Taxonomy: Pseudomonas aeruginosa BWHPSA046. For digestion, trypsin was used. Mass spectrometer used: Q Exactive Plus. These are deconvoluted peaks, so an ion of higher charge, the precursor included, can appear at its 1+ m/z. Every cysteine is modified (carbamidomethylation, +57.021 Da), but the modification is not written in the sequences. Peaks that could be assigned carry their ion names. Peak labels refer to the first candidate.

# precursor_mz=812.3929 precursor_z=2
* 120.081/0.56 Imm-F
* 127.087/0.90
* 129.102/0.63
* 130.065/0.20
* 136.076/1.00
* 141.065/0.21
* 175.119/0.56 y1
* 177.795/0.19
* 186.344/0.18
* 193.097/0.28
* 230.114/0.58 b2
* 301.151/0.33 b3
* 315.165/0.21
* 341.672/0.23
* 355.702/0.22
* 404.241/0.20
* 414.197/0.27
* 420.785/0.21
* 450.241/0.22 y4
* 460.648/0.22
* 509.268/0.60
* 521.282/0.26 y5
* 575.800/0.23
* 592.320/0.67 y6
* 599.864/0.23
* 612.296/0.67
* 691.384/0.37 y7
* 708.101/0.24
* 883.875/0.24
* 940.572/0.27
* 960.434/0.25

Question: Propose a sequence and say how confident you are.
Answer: TQAEM(ox)DQLVAAAGFR
Estimated confidence: confident, 99%
Other candidates: none close

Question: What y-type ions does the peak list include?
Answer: y1, y4, y5, y6 and y7.

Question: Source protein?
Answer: Phospholipase YtpA (ytpA_2, A0A0C7CXG9), residues 550 to 564; number of other genes with the same peptide: 6.

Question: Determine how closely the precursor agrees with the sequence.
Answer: Error in ppm: -0.6 (calculated m/z 812.3934).

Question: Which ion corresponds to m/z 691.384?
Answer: At m/z 691.384 the ion is y7, which denotes the last 7 residues (VAAAGFR), charge 1+.